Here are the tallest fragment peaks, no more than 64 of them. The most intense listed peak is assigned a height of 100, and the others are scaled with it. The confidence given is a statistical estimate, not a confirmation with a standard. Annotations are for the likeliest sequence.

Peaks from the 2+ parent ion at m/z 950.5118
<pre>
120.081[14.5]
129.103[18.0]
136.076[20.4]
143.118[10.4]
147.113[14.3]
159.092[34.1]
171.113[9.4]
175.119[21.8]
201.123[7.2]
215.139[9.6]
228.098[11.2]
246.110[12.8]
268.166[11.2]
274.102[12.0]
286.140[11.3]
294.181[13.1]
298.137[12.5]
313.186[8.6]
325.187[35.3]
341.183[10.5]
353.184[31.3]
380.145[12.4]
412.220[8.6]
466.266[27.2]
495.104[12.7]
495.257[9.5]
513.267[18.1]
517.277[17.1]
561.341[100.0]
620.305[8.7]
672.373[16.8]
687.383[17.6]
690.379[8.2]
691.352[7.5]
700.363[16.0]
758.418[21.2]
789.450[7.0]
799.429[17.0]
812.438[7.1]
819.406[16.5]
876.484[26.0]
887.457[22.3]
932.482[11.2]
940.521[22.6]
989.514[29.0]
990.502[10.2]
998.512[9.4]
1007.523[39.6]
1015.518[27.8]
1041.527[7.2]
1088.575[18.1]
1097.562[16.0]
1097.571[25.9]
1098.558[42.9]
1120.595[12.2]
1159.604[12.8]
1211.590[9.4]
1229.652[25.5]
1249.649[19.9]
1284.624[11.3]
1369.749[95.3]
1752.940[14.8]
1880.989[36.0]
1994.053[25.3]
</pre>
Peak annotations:
147.113  y1
620.305  y5
691.352  y6
819.406  y8
932.482  y9
989.514  y10
495.257  y10²⁺
1088.575  y11
1159.604  y12
1369.749  y14
246.110  b3
812.438  b9
129.103  y1-H2O
201.123  y2-NH3
228.098  b3-H2O
341.183  b4-H2O
412.220  b5-H2O
513.267  b6-H2O
313.186  internal LGAA
Suggested sequence: SGTIATPLAVGLGAAC[+57.0215]ELAK
Assignment confidence: very high
Close rivals: none close
Mods: carbamidomethylation on C16; Elemental formula: C82H142N22O27S; Monoisotopic mass: 1899.0135 Da; Precursor error: -2.4 ppm; Intensity explained: 26%; Bonds covered: 10 of 19; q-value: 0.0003; Source protein: cysteine desulfurase (Tb11.55.0013, Q386Y7); Organism: Trypanosoma brucei; Precursor neutral mass: 1899.009 Da; Order not fixed by the main ion series: S1-T3, I4-T6, P7-L8, G13-A14, C16-A19

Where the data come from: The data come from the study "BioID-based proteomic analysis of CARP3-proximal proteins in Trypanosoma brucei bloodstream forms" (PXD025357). The sample material stems from Trypanosoma brucei. Sample details: material: cells; time: bloodstream form. The peptides result from digestion with trypsin. Instrument for these spectra: Q Exactive. Note that fragments of known charge are reported as if singly charged.